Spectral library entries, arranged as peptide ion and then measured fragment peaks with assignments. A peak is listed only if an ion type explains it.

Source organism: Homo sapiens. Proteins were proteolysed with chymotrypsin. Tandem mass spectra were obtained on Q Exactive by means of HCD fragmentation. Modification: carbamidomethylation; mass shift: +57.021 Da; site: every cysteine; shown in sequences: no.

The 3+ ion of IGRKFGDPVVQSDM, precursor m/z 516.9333
(120.081 m/z, 15) = imm. F | (150.058 m/z, 100) = y1 | (169.133 m/z, 23) = internal PV-CO | (175.072 m/z, 7) = internal SD-CO | (197.129 m/z, 21) = internal PV | (198.087 m/z, 6) = internal QS-H2O | (203.066 m/z, 18) = internal SD | (216.098 m/z, 6) = internal QS | (228.134 m/z, 18) = internal VQ | (247.076 m/z, 5) = y2-H2O |
(265.085 m/z, 29) = y2 | (296.197 m/z, 8) = internal PVV | (313.115 m/z, 8) = internal QSD-H2O | (331.125 m/z, 9) = internal QSD | (352.118 m/z, 5) = y3 | (387.716 m/z, 16) = b7(2+) | (430.192 m/z, 5) = internal VQSD | (436.243 m/z, 10) = b8(2+) | (485.777 m/z, 88) = b9(2+) | (535.312 m/z, 71) = b10(2+) |
(599.340 m/z, 16) = b11(2+) | (642.859 m/z, 5) = b12(2+) | (691.364 m/z, 6) = b13-H2O(2+) | (691.862 m/z, 7) = b13-NH3(2+) | (700.370 m/z, 21) = b13(2+) | (756.415 m/z, 6) = b7-H2O | (774.426 m/z, 48) = b7 | (942.554 m/z, 7) = a9 | (970.547 m/z, 19) = b9 | (1041.622 m/z, 5) = a10 |
(1069.617 m/z, 13) = b10
How sure: confident, 99%

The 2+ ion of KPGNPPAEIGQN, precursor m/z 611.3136
(133.061 m/z, 65) = y1 | (186.087 m/z, 60) = internal GQ | (226.155 m/z, 9) = b2 | (243.109 m/z, 31) = y2-H2O | (244.092 m/z, 37) = y2-NH3 | (261.120 m/z, 18) = y2 | (299.172 m/z, 15) = internal IGQ | (301.114 m/z, 61) = y3-NH3 | (318.141 m/z, 23) = y3 | (380.193 m/z, 26) = b4-NH3 |
(395.194 m/z, 16) = internal PPAE | (396.204 m/z, 10) = b8(2+) | (397.221 m/z, 14) = b4 | (444.237 m/z, 11) = b9-NH3(2+) | (472.746 m/z, 9) = b10-NH3(2+) | (508.277 m/z, 14) = internal PPAEI | (662.364 m/z, 15) = b7 | (774.386 m/z, 10) = b8-NH3 | (791.404 m/z, 100) = b8 | (808.385 m/z, 11) = y8-NH3 |
(825.411 m/z, 22) = y8 | (876.499 m/z, 15) = a9 | (904.487 m/z, 75) = b9 | (961.511 m/z, 41) = b10 | (1089.571 m/z, 33) = b11
How sure: confident, 99%

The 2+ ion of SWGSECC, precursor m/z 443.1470
(133.043 m/z, 46) = imm. C(cam) | (159.092 m/z, 11) = imm. W | (179.048 m/z, 100) = y1 | (246.124 m/z, 38) = a2 | (274.120 m/z, 27) = b2 | (321.068 m/z, 9) = y2-H2O | (331.141 m/z, 8) = b3 | (339.079 m/z, 27) = y2 | (400.162 m/z, 5) = b4-H2O | (418.168 m/z, 4) = b4 |
(434.137 m/z, 4) = prec-H2O(2+) | (529.205 m/z, 9) = b5-H2O | (547.213 m/z, 5) = b5
How sure: confident, 99%

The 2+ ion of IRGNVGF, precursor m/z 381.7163
(120.081 m/z, 96) = imm. F | (129.102 m/z, 4) = internal VG-CO | (157.097 m/z, 2) = internal VG | (166.086 m/z, 100) = y1 | (205.097 m/z, 3) = y2-H2O | (221.132 m/z, 1) = b4(2+) | (223.108 m/z, 80) = y2 | (253.166 m/z, 7) = b2-NH3 | (262.152 m/z, 2) = b5-NH3(2+) | (270.192 m/z, 6) = b2 |
(270.667 m/z, 3) = b5(2+) | (290.663 m/z, 4) = b6-NH3(2+) | (299.177 m/z, 1) = b6(2+) | (322.177 m/z, 1) = y3 | (327.214 m/z, 1) = b3 | (373.204 m/z, 1) = prec-NH3(2+) | (413.261 m/z, 7) = a4 | (424.228 m/z, 3) = b4-NH3 | (441.257 m/z, 62) = b4 | (512.330 m/z, 69) = a5 |
(540.325 m/z, 34) = b5 | (569.351 m/z, 23) = a6 | (580.321 m/z, 3) = b6-NH3 | (597.346 m/z, 85) = b6 | (649.343 m/z, 2) = y6
How sure: confident, 99%

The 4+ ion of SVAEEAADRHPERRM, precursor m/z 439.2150
(143.118 m/z, 3) = internal VA-CO | (159.113 m/z, 73) = a2 | (171.113 m/z, 5) = internal VA | (173.092 m/z, 10) = internal AE-CO | (187.108 m/z, 14) = b2 | (201.087 m/z, 9) = internal AE | (231.633 m/z, 5) = y3(2+) | (258.144 m/z, 3) = b3 | (327.843 m/z, 7) = y7(3+) | (344.681 m/z, 2) = y5(2+) |
(413.211 m/z, 3) = y6(2+) | (413.545 m/z, 7) = y10(3+) | (456.558 m/z, 11) = y11(3+) | (482.749 m/z, 3) = y7-NH3(2+) | (491.260 m/z, 9) = y7(2+) | (499.573 m/z, 9) = y12(3+) | (523.251 m/z, 100) = y13(3+) | (556.272 m/z, 3) = y14(3+) | (611.298 m/z, 5) = y10-NH3(2+) | (619.813 m/z, 3) = y10(2+) |
(675.322 m/z, 2) = y11-H2O(2+) | (675.820 m/z, 9) = y11-NH3(2+) | (684.332 m/z, 3) = y11(2+)
How sure: confident, 99%